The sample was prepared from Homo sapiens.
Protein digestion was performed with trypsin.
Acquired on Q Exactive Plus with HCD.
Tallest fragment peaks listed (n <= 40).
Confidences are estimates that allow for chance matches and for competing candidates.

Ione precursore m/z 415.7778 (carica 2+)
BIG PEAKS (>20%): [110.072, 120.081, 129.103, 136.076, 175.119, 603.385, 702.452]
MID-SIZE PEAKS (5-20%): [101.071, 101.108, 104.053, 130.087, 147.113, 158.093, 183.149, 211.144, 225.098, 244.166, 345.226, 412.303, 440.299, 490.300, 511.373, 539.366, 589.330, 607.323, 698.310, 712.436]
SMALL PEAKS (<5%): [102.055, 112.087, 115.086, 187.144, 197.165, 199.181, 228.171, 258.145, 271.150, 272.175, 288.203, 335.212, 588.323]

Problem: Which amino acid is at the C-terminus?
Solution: R, that is, arginine.

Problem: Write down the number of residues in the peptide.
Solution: Residues: 7.

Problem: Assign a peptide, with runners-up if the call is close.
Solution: {"KVLTTIR": "confident, 99%"}

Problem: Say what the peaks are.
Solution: 101.108 [a1+], 112.087 [immonium R-NH3], 158.093 [y1-NH3+], 175.119 [y1+], 211.144 [b2-NH3+], 228.171 [b2+], 288.203 [y2+], 490.300 [y4+], 603.385 [y5+], 702.452 [y6+]

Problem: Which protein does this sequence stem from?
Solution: DDB1- and CUL4-associated factor 6 (DCAF6, Q58WW2), residues 84 to 90.

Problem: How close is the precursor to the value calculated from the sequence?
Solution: Error +3.0 ppm vs. calculated m/z 415.7765.